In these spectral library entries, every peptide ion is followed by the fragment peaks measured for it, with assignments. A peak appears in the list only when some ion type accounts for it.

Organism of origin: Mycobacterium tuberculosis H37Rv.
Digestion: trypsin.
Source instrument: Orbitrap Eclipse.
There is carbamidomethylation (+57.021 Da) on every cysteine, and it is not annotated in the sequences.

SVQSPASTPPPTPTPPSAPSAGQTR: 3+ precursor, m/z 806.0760
#1 159.113, 94 = a2+
#2 171.113, 58 = internal TP-CO
#3 175.119, 56 = y1+
#4 181.097, 49 = internal TP-H2O
#5 185.092, 42 = internal SP
#6 187.107, 52 = b2+
#7 195.113, 51 = internal PP
#8 198.088, 32 = internal QS-H2O
#9 199.108, 56 = internal TP
#10 216.098, 53 = internal QS
#11 238.119, 85 = internal SPA-H2O
#12 256.130, 77 = internal SPA
#13 278.151, 55 = internal TPP-H2O
#14 282.146, 53 = internal PPS
#15 296.159, 43 = internal TPP
#16 315.167, 67 = b3+
#17 343.161, 35 = internal SPAS
#18 353.183, 77 = internal PPSA
#19 357.178, 35 = internal PAST
#20 358.688, 48 = y7++
#21 393.215, 161 = internal TPPP
#22 394.213, 42 = y8++
#23 402.201, 56 = b4+
#24 461.251, 38 = y4+
#25 486.251, 159 = y10++
#26 494.263, 68 = internal PPTPT
#27 534.777, 999 = y11++
#28 591.316, 174 = internal PPPTPT
#29 619.325, 42 = y6+
#30 716.370, 420 = y7+
#31 740.362, 54 = b8-H2O+
#32 758.370, 44 = b8+
#33 772.398, 62 = y16-H2O++
#34 781.406, 188 = y16++
#35 787.411, 80 = y8+
#36 820.923, 139 = y17-H2O++
#37 829.934, 129 = y17++
#38 874.442, 146 = y9+
#39 971.492, 352 = y10+
#40 1051.542, 41 = y22++
#41 1068.546, 494 = y11+
#42 1169.599, 64 = y12+
#43 1248.629, 40 = y13-H2O+
#44 1266.645, 154 = y13+
Assignment confidence: 99%